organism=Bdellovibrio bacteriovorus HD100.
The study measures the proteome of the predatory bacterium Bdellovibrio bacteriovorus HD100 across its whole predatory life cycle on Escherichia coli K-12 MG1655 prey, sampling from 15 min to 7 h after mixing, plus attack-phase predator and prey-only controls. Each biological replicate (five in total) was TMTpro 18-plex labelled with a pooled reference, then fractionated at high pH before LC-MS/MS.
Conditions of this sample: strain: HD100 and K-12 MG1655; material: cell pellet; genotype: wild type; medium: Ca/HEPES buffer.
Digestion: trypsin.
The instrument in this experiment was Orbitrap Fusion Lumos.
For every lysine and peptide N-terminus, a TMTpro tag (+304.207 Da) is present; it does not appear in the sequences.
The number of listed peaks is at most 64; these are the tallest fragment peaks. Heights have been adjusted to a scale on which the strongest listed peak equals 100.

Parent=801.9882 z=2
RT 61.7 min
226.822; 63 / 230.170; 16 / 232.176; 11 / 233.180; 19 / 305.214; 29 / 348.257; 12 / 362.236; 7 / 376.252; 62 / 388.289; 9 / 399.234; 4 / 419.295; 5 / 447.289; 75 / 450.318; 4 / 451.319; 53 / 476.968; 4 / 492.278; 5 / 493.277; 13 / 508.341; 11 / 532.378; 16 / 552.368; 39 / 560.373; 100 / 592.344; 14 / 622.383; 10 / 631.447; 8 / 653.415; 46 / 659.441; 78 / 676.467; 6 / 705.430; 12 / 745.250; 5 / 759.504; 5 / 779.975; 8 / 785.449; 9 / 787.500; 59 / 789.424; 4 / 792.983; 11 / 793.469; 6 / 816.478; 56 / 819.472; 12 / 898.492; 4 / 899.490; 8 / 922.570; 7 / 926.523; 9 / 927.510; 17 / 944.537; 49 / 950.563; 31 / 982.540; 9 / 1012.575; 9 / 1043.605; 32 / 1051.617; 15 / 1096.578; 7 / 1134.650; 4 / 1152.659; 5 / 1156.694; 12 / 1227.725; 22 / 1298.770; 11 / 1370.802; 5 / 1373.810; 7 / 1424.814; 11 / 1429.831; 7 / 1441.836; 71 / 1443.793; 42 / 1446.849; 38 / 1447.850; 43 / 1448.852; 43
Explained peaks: whole tag (305.214) | a1 (348.257) | b1 (376.252) | a2 (419.295) | b2 (447.289) | y1 (451.319) | a3 (532.378) | y2 (552.368) | b3 (560.373) | a4 (631.447) | y3 (653.415) | b4 (659.441) | a5 (759.504) | b5 (787.500) | precursor-H2O++ (792.983) | precursor-NH3++ (793.469) | y4 (816.478) | a6 (922.570) | y5-H2O (926.523) | y5-NH3 (927.510) | y5 (944.537) | b6 (950.563) | y6 (1043.605) | b7 (1051.617) | b8-H2O (1134.650) | b8 (1152.659) | y7 (1156.694) | y8 (1227.725)
Top hit: AALVQYTTK, probability 99%
PTMs: only the fixed ones; Theoretical neutral mass: 1601.9638 Da; Intensity explained: 61%; Bonds covered: 8 of 8; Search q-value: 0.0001; Source protein: Putative pyruvate, phosphate dikinase regulatory protein (Bd1093, Q6MNY2); Protein positions: 27-35; Stretches of unproven order: none
Likely interfering peptide: GMVLNYNGK (2+, m/z 802.46): b2 (493.277) | y2 (508.341) | b3 (592.344) | y3 (622.383) | b4 (705.430) | y4 (785.449) | b5 (819.472) | y5 (899.490) | b6 (982.540) | y6 (1012.575) | b7 (1096.578)